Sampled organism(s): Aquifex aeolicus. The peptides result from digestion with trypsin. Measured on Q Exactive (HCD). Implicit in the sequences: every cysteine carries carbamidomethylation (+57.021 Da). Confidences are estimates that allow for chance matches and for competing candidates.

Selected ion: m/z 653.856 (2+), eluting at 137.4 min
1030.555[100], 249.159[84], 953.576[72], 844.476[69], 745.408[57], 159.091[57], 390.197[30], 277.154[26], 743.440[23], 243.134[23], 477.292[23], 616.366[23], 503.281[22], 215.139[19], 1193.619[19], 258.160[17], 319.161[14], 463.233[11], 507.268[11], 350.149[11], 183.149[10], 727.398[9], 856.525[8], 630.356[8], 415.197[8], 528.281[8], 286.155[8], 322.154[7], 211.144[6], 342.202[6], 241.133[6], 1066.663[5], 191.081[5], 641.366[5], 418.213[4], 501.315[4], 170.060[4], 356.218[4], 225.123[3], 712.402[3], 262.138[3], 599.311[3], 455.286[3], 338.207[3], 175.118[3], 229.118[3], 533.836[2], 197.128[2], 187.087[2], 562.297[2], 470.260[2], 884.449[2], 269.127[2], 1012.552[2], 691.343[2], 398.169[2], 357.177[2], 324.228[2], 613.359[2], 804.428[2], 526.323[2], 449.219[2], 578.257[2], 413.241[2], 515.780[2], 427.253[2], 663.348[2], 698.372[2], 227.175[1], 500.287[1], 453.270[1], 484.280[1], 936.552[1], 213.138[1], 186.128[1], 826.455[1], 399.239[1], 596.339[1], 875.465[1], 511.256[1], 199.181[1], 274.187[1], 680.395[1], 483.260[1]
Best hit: IYWVELLAGDK
Chance of being right: 99%
Other possibilities: none
Explained intensity: 74%
Order not fixed by the main ion series: D10-K11
Peak labels: 1030.555 = y9, 249.159 = a2, 844.476 = y8, 745.408 = y7, 159.091 = Imm-W, 390.197 = y4, 277.154 = b2, 243.134 = int EL, 616.366 = y6, 503.281 = y5, 215.139 = int EL-CO, 1193.619 = y10, 258.160 = int WV-CO, 319.161 = y3, 463.233 = b3, 507.268 = y9-NH3++, 350.149 = int YW, 727.398 = y7-H2O, 415.197 = int WVE, 528.281 = int WVEL, 286.155 = int WV, 322.154 = int YW-CO, 342.202 = int VEL, 356.218 = int ELL, 225.123 = int EL-H2O, 262.138 = y2, 455.286 = int VELL, 338.207 = int ELL-H2O, 229.118 = int VE, 562.297 = b4, 1012.552 = y9-H2O, 691.343 = b5, 357.177 = int LAGD, 804.428 = b6, 449.219 = int YWV, 578.257 = int YWVE, 515.780 = y9++, 427.253 = int ELLA, 663.348 = a5, 227.175 = int LL, 199.181 = int LL-CO